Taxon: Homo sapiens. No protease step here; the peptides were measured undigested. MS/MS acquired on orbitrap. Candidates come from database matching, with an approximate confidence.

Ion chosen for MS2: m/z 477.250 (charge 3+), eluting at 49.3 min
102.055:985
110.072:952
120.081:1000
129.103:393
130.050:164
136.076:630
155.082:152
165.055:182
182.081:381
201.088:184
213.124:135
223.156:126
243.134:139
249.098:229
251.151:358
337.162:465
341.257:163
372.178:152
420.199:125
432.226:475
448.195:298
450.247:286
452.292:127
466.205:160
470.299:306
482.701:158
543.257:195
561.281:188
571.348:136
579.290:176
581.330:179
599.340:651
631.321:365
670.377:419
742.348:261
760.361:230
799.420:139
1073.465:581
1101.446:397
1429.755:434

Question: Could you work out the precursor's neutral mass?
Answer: The neutral mass is 1428.728 Da, from (m/z − 1.00728) × 3.

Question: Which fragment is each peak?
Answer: 102.055 (E immonium), 110.072 (H immonium), 136.076 (Y immonium), 182.081 (y1), 201.088 (EA internal), 223.156 (HL-CO internal), 243.134 (LE internal), 251.151 (HL internal), 337.162 (AQH internal), 341.257 (b3), 372.178 (LEE internal), 432.226 (y3), 450.247 (AQHL internal), 452.292 (b4-H2O), 466.205 (EAQH internal), 470.299 (b4), 543.257 (y4-NH3), 571.348 (a5), 581.330 (b5-H2O), 599.340 (b5), 631.321 (y5), 670.377 (b6), 742.348 (y6-H2O), 760.361 (y6), 799.420 (b7)

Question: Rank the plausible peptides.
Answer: KVLEEAEAQHLY
How sure: 99%

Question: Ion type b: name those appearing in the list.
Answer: b3, b4, b5, b6 and b7.